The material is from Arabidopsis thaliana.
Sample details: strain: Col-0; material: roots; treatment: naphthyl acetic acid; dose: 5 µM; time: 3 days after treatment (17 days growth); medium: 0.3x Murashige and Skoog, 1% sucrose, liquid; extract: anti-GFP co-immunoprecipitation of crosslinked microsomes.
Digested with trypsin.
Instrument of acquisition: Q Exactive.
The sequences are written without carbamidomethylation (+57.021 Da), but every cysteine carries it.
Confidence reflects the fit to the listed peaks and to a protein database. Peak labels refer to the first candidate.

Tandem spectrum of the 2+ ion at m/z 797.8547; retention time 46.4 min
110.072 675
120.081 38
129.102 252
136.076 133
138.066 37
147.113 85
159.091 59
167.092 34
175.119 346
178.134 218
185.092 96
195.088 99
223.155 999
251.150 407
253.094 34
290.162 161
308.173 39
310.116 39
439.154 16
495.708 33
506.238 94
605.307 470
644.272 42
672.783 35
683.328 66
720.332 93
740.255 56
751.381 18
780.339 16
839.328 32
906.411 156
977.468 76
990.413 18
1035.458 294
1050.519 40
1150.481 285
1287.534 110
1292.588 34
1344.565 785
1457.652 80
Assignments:
ion	m/z
y1 +R	175.119
y4 +AME	506.238
y5 +V	605.307
y6 +D	720.332
y7 +W	906.411
y8 +E	1035.458
y9 +D	1150.481
y10 +H	1287.534
y10++	644.272
y11 +G	1344.565
y11++	672.783
y12 +I	1457.652
b2 +HI	251.150
b3 +G	308.173
b8	990.413
b8++	495.708
b3-H2O	290.162
a2	223.155
internal-GH-CO	167.092
internal-GH	195.088
internal-HD	253.094
internal-GHD	310.116
internal-GHDE	439.154
imm. H	110.072
imm. W	159.091
Proposed sequence: HIGHDEWDVAMER [0.99]
Formula: C68H99N21O22S; Precursor mass error: -2.9 ppm; Matched intensity: 82%; Bonds covered: 10 of 12; Protein's organism: Arabidopsis thaliana; Order taken from the database: A10-E12